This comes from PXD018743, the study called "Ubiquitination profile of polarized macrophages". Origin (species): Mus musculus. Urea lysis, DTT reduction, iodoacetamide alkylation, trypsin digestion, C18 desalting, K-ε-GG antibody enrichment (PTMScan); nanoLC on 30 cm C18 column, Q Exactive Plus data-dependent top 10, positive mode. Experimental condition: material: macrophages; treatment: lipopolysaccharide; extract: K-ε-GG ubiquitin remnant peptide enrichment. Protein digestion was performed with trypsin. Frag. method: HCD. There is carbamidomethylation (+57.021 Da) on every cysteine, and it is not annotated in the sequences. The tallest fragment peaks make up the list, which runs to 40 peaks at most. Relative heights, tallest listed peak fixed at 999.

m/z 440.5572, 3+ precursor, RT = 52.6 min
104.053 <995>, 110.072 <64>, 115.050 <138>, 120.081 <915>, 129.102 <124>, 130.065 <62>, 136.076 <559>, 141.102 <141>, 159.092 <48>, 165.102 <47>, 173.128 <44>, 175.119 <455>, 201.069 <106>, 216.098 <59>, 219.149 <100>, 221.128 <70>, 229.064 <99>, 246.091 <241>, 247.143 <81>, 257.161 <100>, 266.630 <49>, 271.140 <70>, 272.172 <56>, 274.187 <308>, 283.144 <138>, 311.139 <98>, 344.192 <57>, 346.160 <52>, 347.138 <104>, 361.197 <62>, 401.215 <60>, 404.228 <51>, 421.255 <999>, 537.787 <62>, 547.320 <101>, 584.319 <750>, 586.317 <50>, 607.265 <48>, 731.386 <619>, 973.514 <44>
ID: MNTK[+114.0429]FYFVR (very high)
Modified residues: a diglycine remnant of ubiquitin on K4; Elemental formula: C61H90N16O15S; Precursor error: +0.4 ppm; Intensity explained: 83%; Bond coverage: 7 of 8; Residues the ladder does not order: M1-N2
Fragment ions:
175.119: y1
274.187: y2
421.255: y3
584.319: y4
731.386: y5
537.787: y7 2+
246.091: b2
347.138: b3
257.161: y2-NH3
404.228: y3-NH3
229.064: b2-NH3
216.098: int. NT
219.149: int. FV-CO
247.143: int. FV
283.144: int. FY-CO
311.139: int. FY
344.192: int. TK[+114.0429]
104.053: imm(M)
120.081: imm(F)
136.076: imm(Y)